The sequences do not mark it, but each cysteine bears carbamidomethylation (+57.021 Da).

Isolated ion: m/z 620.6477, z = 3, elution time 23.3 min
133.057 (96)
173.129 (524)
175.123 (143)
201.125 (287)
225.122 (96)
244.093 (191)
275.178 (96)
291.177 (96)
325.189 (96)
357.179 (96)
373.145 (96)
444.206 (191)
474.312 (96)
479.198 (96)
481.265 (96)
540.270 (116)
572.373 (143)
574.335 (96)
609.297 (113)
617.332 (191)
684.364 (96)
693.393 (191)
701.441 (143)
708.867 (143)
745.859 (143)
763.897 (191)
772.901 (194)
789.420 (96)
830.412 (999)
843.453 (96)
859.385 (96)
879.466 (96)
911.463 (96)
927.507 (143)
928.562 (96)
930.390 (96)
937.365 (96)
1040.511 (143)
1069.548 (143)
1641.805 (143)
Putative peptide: SLDQLSFHDSITNNLR [probable]
Modified residues: none | Mass error: +2.1 ppm | Matched intensity: 53% | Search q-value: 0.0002 | Neutral mass: 1858.921 Da | Order taken from the database: S1-L2, L5-F7, H8-I11, T12-R16
What each peak is:
y5: 617.332
y9: 1069.548
y12^2: 708.867
y13^2: 772.901
y14^2: 830.412
b2: 201.125
b4: 444.206
y13-H2O^2: 763.897
y14-H2O: 1641.805
b5-NH3: 540.270
a2: 173.129
internal DQ: 244.093
internal LDQ: 357.179

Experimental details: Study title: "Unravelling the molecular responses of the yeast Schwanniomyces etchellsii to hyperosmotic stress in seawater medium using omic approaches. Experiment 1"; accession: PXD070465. Experimental condition: organism: Schwanniomyces etchellsii; strain: CECT 11406; material: yeast cells. Enzyme: trypsin. Measurements were performed with TripleTOF 6600+ as the instrument.